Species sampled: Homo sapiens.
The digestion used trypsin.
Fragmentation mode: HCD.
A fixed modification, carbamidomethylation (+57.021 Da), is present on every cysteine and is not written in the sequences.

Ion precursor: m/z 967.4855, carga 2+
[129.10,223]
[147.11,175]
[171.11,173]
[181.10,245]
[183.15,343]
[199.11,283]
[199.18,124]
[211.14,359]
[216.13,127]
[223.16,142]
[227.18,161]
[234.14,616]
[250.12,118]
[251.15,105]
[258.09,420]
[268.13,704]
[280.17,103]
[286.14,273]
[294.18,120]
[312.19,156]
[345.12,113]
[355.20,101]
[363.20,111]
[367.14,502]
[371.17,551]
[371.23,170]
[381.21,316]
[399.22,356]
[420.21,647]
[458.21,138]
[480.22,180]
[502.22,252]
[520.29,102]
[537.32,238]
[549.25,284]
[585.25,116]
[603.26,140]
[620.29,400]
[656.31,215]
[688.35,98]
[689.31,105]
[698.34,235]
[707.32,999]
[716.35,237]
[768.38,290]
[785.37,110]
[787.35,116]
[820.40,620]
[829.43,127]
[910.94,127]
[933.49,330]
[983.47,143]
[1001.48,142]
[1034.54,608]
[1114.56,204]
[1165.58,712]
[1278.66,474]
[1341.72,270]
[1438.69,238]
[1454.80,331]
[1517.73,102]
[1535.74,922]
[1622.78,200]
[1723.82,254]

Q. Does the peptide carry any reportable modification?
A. No modifications to list.

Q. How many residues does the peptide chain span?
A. Length: 18 residues.

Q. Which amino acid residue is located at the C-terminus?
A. Lysine [K].

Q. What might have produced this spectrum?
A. IPTSPCLMTLISAEGESK, very high, 99%

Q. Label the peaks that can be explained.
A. {"y1+": 147.11, "y2+": 234.14, "y4+": 420.21, "y5+": 549.25, "y6+": 620.29, "y7+": 707.32, "y8+": 820.40, "y9+": 933.49, "y10+": 1034.54, "y11+": 1165.58, "y12+": 1278.66, "y13+": 1438.69, "y14+": 1535.74, "y14++": 768.38, "y15+": 1622.78, "y16+": 1723.82, "y17++": 910.94, "b2+": 211.14, "b3+": 312.19, "b4+": 399.22, "b6+": 656.31, "b9+": 1001.48, "b10+": 1114.56, "y1-H2O+": 129.10, "y2-H2O+": 216.13, "y6-NH3+": 603.26, "y7-H2O+": 689.31, "y14-H2O+": 1517.73, "b3-H2O+": 294.18, "b4-H2O+": 381.21, "b9-H2O+": 983.47, "a2+": 183.15, "a4+": 371.23, "int(PT-CO)": 171.11, "int(PT-H2O)": 181.10, "int(PT)": 199.11, "int(LI-CO)": 199.18, "int(LI)": 227.18, "int(PC)": 258.09, "int(PTS-H2O)": 268.13, "int(PTS)": 286.14, "int(SPC)": 345.12, "int(PCL)": 371.17, "int(SPCL)": 458.21, "int(PCLM)": 502.22, "int(PCLMTL)": 716.35}

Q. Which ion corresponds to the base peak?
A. The signal at m/z 707.32 is annotated y7+: the last 7 residues (SAEGESK), charge 1+.